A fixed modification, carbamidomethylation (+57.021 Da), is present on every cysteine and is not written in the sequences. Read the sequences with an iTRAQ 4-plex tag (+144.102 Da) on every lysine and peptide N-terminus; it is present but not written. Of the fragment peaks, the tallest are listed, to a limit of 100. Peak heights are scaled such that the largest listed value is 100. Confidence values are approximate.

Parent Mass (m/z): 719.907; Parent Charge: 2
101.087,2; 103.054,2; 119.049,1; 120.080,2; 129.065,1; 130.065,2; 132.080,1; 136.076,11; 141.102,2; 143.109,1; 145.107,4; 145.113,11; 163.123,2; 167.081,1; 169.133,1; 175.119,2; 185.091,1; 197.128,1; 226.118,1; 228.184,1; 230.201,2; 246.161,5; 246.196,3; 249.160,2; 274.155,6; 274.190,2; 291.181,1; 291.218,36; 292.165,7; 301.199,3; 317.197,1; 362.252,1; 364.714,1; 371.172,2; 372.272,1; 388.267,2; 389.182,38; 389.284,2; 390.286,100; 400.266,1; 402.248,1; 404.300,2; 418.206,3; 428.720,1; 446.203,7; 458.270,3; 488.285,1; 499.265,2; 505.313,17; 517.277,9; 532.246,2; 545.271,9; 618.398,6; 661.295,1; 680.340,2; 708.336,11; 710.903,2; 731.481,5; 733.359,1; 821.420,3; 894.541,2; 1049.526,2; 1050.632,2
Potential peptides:
1. EN[+0.9840]GVYLIDVK, probability 99%
Modifications: deamidation on N2; Formula: C60[13C]6H107N13[15N]2O20; Calculated monoisotopic mass: 1437.7959 Da; Backbone bonds with an ion: 9 of 9; Source protein: Filamin-A (FLNA, P21333); Organism: Homo sapiens; Neutral mass: 1437.799 Da
Labelled peaks: 136.08 -> imm. Y; 246.16 -> a1; 274.16 -> b1; 274.19 -> y1-17; 291.22 -> y1; 371.17 -> b2-18; 372.27 -> y2-18; 389.18 -> b2; 390.29 -> y2; 418.21 -> a3; 446.20 -> b3; 488.29 -> y3-17; 505.31 -> y3; 517.28 -> a4; 545.27 -> b4; 618.40 -> y4; 680.34 -> a5; 708.34 -> b5; 710.90 -> prec-18(2+); 731.48 -> y5; 821.42 -> b6; 894.54 -> y6; 1049.53 -> b8; 1050.63 -> y8

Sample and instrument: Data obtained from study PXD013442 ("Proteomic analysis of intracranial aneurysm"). The sample material stems from Homo sapiens. Recorded for this sample: material: brain vessel tissue; groups in itraq mix: control and three intracranial aneurysm subgroups (pooled). Digested with trypsin. Acquisition details: instrument LTQ Orbitrap, fragmentation HCD.